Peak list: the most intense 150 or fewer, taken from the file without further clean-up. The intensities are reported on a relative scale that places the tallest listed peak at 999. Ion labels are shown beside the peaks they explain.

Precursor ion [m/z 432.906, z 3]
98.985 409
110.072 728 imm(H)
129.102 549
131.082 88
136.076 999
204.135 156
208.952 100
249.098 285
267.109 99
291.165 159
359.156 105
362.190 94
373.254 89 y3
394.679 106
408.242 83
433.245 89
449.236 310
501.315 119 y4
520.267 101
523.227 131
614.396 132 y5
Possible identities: {"KGDTSGHIQVVR": "very likely"}
Modified residues: none | Theoretical neutral mass: 1295.6946 Da | Share of listed intensity explained: 22% | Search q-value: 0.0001 | Order not shown by the fragments: K1-H7, V10-R12

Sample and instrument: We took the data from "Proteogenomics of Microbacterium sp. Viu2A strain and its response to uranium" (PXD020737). The sample material stems from Microbacterium sp. Enzyme used for proteolysis: trypsin. MS used: Q Exactive HF.